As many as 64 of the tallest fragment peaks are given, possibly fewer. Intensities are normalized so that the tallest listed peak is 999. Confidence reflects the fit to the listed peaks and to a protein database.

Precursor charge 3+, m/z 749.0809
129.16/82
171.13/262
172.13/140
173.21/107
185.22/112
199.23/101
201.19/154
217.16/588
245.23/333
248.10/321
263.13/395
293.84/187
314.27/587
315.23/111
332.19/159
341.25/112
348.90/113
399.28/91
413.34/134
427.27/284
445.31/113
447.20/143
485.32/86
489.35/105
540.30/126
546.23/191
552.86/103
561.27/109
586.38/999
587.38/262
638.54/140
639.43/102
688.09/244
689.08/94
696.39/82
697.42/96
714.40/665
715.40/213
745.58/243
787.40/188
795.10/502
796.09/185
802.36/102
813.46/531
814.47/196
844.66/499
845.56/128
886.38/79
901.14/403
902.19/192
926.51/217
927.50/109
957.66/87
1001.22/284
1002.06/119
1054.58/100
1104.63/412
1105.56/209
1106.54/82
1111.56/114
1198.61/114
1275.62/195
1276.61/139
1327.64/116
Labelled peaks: 248.10 y4(2+) | 1104.63 y9 | 552.86 y9(2+) | 1275.62 y11 +GN | 638.54 y11(2+) | 688.09 y12(2+) +V | 745.58 y13(2+) +D | 795.10 y14(2+) +V | 844.66 y15(2+) +V | 901.14 y16(2+) +L | 957.66 y17(2+) +L | 1001.22 y18(2+) +S | 245.23 b2 +ML | 332.19 b3 +S | 445.31 b4 +L | 129.16 y1-18 | 314.27 b3-18 | 427.27 b4-18 | 540.30 b5-18 | 217.16 a2 | 1105.56 y9+i | 1276.61 y11+i
Proposed peptide: MLSLLVVDVGNPEEVRLFSK, very high, 99%
Mods: none
Error: +0.9 ppm
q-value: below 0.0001
Protein: Gem-associated protein 4 (GEMIN4, P57678)
Position in protein: 832-851
Protein's organism: Homo sapiens
Order not shown by the fragments: M1-L2, G10-N11, P12-R16, L17-K20

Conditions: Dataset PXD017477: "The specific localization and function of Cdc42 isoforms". The sample material stems from Homo sapiens. Recorded for this sample: strain: HEK; material: cell lysate; extract: GFP-Trap immunoprecipitation, on-bead trypsin/LysC digest; time: 2 days after transfection. Digest: trypsin. Acquisition: HCD on Orbitrap Fusion. Fragment tolerance: 0.5 m/z.